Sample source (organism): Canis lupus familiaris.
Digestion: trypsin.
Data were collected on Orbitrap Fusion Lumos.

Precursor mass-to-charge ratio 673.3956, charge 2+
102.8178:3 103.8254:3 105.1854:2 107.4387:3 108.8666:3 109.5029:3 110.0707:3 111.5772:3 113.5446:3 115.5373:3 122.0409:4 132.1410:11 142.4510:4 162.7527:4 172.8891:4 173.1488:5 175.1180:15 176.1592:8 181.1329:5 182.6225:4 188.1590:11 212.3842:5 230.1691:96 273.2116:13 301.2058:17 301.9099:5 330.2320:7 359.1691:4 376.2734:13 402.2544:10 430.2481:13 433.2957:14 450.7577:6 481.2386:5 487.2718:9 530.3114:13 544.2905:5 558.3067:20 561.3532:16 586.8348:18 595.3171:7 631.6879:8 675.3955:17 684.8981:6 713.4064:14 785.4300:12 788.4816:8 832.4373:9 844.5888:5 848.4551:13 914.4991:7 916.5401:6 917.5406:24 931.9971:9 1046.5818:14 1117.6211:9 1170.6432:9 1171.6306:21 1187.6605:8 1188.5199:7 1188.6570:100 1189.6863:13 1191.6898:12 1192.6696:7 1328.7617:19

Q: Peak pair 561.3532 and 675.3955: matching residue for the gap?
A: The separation is 114.0423, consistent with asparagine (N) at residue mass 114.0429.

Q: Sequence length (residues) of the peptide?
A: Length: 9 residues.

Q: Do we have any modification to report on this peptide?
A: Yes. Modification entry: a TMT 6/10/11-plex tag on the N-terminus and a TMT 6/10/11-plex tag on K9.

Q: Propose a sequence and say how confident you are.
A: (+229.16)-AEGALNQGK(+229.16) (firm, 99%)

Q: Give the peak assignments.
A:
mz,ion
230.1691,whole tag
273.2116,a1
301.2058,b1
376.2734,y1
402.2544,a2
430.2481,b2
433.2957,y2
487.2718,b3
530.3114,a4
558.3067,b4
561.3532,y3
675.3955,y4
785.4300,b6
788.4816,y5
916.5401,y7

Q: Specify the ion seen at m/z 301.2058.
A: m/z 301.2058, ion b1, the first residue (A), charge 1+.

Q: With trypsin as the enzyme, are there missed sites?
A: No missed cleavages.

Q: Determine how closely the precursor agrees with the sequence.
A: Computed m/z 673.3956, giving 0.0 ppm error.

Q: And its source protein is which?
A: Ribosome-binding protein 1 (RRBP1, Q28298), residues 222 to 230.